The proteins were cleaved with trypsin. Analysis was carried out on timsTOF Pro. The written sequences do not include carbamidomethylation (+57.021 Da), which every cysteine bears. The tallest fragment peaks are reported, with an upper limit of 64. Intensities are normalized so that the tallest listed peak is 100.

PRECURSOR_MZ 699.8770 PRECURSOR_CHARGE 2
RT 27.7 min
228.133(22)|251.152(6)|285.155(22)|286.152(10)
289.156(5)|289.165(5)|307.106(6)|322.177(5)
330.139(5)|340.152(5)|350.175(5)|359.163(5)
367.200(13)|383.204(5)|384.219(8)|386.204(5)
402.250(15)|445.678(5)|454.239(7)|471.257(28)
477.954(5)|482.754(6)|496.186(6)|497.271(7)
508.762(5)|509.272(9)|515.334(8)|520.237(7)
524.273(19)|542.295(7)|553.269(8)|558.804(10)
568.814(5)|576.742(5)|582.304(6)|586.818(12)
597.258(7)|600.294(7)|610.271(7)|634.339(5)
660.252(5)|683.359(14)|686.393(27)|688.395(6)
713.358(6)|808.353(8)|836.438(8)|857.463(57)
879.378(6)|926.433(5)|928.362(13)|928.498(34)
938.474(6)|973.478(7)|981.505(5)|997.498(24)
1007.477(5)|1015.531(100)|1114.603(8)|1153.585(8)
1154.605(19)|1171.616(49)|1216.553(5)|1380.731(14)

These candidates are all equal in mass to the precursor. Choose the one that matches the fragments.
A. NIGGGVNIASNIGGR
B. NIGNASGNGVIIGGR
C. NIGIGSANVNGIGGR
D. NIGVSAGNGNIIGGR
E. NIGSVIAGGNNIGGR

It is D, NIGVSAGNGNIIGGR. Matched b and y ions per candidate: 7 for A, 8 for B, 9 for C, 16 for D and 9 for E.

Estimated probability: 99%
Peak labels: 289.165 is y3, 402.250 is y4, 515.334 is y5, 686.393 is y7, 857.463 is y9, 928.498 is y10, 1015.531 is y11, 1114.603 is y12, 1171.616 is y13, 228.133 is b2, 285.155 is b3, 384.219 is b4, 471.257 is b5, 542.295 is b6, 713.358 is b8, 997.498 is b11, 1153.585 is y13-18, 1154.605 is y13-17, 634.339 is y14-17^2, 367.200 is b4-17, 454.239 is b5-17, 524.273 is b6-18, 330.139 is internal-SAGN